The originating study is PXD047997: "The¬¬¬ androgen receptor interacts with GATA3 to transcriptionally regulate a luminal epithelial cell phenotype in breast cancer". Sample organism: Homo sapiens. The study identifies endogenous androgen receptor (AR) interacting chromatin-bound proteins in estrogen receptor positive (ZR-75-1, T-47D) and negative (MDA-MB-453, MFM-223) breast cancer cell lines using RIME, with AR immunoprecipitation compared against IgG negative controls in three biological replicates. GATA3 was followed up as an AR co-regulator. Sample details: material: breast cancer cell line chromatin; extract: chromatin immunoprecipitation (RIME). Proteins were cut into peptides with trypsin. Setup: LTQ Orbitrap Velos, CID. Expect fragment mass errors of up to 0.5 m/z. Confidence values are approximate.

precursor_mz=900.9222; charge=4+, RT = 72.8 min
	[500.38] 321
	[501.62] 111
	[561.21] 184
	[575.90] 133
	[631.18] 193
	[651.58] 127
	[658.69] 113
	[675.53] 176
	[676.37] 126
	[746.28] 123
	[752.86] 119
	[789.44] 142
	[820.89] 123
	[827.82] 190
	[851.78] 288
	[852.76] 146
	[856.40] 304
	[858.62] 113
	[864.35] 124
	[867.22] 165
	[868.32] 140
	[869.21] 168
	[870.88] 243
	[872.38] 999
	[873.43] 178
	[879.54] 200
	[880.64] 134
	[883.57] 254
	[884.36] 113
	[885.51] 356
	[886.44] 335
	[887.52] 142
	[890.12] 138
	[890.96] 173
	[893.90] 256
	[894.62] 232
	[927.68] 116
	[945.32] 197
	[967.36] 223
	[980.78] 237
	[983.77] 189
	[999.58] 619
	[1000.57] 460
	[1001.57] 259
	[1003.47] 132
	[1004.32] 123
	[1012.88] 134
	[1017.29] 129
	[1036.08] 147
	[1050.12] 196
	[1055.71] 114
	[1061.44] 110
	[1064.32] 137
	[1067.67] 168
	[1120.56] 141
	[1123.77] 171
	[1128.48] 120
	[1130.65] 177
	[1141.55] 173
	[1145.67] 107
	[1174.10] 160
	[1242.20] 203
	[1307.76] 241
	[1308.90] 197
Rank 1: ADAQQNKFNKDQQSAFYEILNM[Oxidation]PNLN[Deamidated]EEQR
Match probability: 40%
Alternative assignments: ADAQQNKFNKDQQSAFYEILN[Deamidated]M[Oxidation]PNLNEEQR, probability 10%; ADAQQNKFNKDQQSAFYEILNM[Oxidation]PNLNEEQ[Deamidated]R, probability 5%
Measured neutral mass: 3599.660 Da
What each peak is (top candidate): 561.21 is y4 | 789.44 is y6 | 999.58 is y16(2+) | 1145.67 is b10